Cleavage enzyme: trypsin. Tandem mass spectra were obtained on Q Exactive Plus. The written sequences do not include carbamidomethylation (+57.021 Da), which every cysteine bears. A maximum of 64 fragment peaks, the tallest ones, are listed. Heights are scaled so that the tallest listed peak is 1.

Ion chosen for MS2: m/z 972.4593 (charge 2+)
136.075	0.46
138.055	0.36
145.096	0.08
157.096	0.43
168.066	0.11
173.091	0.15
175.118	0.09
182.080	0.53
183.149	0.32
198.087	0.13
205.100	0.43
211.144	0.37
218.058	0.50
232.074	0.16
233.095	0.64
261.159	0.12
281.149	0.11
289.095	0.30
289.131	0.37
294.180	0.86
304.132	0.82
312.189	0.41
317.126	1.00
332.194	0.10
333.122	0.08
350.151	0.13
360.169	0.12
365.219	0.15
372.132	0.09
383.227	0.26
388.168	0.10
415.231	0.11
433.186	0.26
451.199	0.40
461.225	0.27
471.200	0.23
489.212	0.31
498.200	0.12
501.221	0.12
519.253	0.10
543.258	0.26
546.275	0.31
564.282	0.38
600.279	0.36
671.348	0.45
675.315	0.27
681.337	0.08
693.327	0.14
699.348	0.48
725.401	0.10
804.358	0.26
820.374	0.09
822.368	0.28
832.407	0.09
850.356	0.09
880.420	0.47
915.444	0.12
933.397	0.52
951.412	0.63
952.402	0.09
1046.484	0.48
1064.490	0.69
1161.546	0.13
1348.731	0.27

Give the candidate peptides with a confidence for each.
TMAFLEEELPITACGVY (very high)

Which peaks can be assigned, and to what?
182.080: y(1), 281.149: y(2), 498.200: y(4), 880.420: y(8), 233.095: b(2), 304.132: b(3), 451.199: b(4), 564.282: b(5), 693.327: b(6), 822.368: b(7), 951.412: b(8), 1064.490: b(9), 1161.546: b(10), 433.186: b(4)-18, 546.275: b(5)-18, 675.315: b(6)-18, 804.358: b(7)-18, 933.397: b(8)-18, 1046.484: b(9)-18, 205.100: a(2), 145.096: TA-28 internal, 157.096: GV internal, 173.091: TA internal, 183.149: LP-28 internal, 211.144: LP internal, 218.058: CG internal, 232.074: AC internal, 261.159: FL internal, 289.095: ACG internal, 294.180: PIT-18 internal, 312.189: PIT internal, 317.126: CGV internal, 332.194: AFL internal, 333.122: TAC internal, 350.151: MAF internal, 383.227: PITA internal, 501.221: LEEE internal, 543.258: PITAC internal, 600.279: PITACG internal, 136.075: imm. Y